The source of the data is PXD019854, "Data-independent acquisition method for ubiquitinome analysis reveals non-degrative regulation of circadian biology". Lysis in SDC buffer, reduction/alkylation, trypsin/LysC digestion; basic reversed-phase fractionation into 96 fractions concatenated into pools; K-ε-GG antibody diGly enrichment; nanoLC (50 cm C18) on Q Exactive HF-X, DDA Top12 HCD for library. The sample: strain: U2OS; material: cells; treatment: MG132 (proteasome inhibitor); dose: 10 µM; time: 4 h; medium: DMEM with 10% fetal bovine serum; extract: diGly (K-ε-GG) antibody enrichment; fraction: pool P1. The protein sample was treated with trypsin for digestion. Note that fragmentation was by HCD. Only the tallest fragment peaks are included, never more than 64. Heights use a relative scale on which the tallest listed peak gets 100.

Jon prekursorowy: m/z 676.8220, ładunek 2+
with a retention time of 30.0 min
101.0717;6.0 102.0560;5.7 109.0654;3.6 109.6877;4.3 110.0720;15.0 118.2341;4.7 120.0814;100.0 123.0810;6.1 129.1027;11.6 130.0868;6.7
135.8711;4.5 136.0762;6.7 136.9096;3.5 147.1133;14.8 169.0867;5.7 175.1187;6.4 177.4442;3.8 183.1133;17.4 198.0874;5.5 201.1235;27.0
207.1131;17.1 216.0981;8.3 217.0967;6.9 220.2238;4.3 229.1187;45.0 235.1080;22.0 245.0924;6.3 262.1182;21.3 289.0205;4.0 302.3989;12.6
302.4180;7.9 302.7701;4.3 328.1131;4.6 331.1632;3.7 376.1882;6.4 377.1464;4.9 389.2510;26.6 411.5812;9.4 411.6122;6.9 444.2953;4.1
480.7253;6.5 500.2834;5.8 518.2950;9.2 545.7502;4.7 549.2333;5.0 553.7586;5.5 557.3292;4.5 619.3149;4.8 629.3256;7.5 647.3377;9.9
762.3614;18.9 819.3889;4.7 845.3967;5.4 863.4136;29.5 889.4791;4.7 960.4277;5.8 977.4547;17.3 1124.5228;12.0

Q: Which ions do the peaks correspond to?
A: 120.08 -> Imm-F, 229.12 -> b(2)+, 863.41 -> y(6)+, 201.12 -> a(2)+, 389.25 -> y(2)+, 262.12 -> int FN, 762.36 -> y(5)+, 977.45 -> y(7)+, 147.11 -> y(1)+, 1124.52 -> y(8)+, 129.10 -> y(1)-H2O+, 647.34 -> y(4)+, 518.30 -> y(3)+, 216.10 -> int NT, 629.33 -> y(4)-H2O+, 130.09 -> y(1)-NH3+, 376.19 -> b(3)+, 960.43 -> y(7)-NH3+, 500.28 -> y(3)-H2O+, 102.06 -> Imm-E, 198.09 -> int NT-H2O, 553.76 -> y(8)-H2O++, 845.40 -> y(6)-H2O+, 377.15 -> int DFN

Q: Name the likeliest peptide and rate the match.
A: LDFNTDEEK[+114.0429]K (0.99)

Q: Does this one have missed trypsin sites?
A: No.

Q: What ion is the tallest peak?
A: At m/z 120.0814 the ion is Imm-F, which denotes the immonium ion of phenylalanine.

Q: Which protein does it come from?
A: Exosome RNA helicase MTR4 (MTREX, P42285), residues 409 to 418.

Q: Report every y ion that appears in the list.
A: y1, y2, y3, y4, y5, y6, y7 and y8.